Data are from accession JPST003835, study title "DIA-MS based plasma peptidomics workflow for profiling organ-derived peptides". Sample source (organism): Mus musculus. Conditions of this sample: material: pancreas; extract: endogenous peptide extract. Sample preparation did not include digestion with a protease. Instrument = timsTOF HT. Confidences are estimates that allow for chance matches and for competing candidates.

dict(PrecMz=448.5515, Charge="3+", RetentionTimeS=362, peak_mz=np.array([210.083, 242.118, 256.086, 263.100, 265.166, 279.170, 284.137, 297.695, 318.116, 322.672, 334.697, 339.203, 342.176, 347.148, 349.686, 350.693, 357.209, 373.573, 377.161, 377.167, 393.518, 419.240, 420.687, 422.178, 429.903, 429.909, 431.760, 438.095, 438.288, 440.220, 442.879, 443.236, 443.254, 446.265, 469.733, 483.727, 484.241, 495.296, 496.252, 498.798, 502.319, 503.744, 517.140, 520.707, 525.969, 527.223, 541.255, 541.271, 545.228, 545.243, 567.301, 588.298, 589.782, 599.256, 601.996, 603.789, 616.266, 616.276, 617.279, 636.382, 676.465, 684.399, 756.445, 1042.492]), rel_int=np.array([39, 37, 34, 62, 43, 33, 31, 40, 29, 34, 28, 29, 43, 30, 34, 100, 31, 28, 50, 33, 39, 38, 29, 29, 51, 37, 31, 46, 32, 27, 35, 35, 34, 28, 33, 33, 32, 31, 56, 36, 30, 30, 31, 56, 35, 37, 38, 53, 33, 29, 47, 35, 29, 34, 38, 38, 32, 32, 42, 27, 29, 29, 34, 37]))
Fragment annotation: y3 284.137; y6 545.228; y7 616.266; y8(2+) 377.167; y9(2+) 420.687; y11(2+) 541.271; b2 263.100; y6-18 527.223; y12-18(2+) 589.782; b10-18 1042.492; p-17(3+) 442.879
Leading candidate: FDKLSHASSSAGH, high
Modifications: none
Calculated mass: 1342.6266 Da
Matched intensity: 17%
Backbone bonds with an ion: 6 of 12
Organism: Mus musculus
Residues whose order the peaks leave open: F1-D2, K3-L4, A11-H13